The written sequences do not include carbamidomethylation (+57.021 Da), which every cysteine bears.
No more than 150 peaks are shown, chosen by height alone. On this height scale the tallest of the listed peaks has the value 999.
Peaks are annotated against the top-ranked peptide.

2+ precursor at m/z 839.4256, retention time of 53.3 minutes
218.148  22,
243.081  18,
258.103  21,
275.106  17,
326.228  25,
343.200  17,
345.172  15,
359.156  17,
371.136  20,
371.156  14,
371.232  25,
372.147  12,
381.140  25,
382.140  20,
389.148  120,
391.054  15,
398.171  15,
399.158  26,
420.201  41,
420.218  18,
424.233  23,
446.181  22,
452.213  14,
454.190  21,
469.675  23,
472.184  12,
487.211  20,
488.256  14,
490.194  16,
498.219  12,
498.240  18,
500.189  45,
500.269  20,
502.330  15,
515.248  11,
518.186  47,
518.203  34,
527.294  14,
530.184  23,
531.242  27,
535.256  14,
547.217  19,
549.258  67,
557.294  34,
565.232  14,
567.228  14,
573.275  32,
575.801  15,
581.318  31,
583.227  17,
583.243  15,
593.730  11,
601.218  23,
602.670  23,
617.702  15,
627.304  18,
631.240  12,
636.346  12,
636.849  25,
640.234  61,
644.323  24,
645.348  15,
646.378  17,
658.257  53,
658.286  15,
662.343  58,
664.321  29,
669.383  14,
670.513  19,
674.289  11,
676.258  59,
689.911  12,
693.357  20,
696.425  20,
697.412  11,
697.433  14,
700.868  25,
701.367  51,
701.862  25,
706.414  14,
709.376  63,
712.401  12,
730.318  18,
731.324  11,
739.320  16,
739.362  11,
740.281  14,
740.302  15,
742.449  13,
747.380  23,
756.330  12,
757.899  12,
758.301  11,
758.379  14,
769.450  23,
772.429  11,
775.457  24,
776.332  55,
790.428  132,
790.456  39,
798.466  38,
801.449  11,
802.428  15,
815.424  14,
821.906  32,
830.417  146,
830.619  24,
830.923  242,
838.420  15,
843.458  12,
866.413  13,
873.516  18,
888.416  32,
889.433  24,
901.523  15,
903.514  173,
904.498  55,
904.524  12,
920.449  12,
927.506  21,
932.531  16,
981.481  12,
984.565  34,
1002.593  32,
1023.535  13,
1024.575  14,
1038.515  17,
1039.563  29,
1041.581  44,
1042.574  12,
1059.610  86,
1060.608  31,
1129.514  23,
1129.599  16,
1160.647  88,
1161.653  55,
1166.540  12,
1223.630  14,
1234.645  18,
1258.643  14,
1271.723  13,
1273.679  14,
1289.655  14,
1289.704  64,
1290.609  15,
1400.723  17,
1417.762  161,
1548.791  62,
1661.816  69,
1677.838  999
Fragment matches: b2-H2O 243.081, y3-H2O 345.172, int QET 359.156, b3-H2O 371.136, b3 389.148, y4 420.201, a4 490.194, b4-H2O 500.189, b4 518.186, y5-H2O 531.242, y5 549.258, b5-H2O 601.218, y12-H2O++ 636.346, y12-NH3++ 636.849, y6-H2O 644.323, y12++ 645.348, b6-H2O 658.257, y6 662.343, b6 676.258, y13-NH3++ 700.868, y13++ 709.376, b7-NH3 758.301, y7-H2O 772.429, y7 790.428, parent-H2O++ 830.417, parent-NH3++ 830.923, b8 888.416, y8 903.514, y8 13C 904.524, y9-H2O 984.565, y9 1002.593, y10-H2O 1041.581, y10 1059.610, y10 13C 1060.608, b10 1129.599, y11 1160.647, y11 13C 1161.653, b11 1258.643, y12 1289.704, y13-NH3 1400.723, y13 1417.762, y14 1548.791, parent 1677.838
Potential peptides:
1. EMQETGVIKLEGESK: 99%
Mods: none | Chemical formula: C70H120N18O27S | Matched intensity: 61% | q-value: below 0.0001 | Source protein: ATP synthase subunit beta, mitochondrial (atp2, P22068) | Location: 246-260 | Species: Schizosaccharomyces pombe | Neutral mass: 1676.837 Da

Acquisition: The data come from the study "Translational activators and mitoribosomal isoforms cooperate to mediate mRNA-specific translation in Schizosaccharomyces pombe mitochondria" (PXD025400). The sample originates from Schizosaccharomyces pombe 927. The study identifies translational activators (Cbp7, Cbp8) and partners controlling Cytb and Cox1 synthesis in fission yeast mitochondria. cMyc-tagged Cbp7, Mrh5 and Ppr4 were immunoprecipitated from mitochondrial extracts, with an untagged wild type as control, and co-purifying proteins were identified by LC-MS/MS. Conditions of this sample: material: mitochondria; extract: anti-cMyc immunoprecipitate. The proteins underwent trypsin digestion. Which instrument? timsTOF Pro.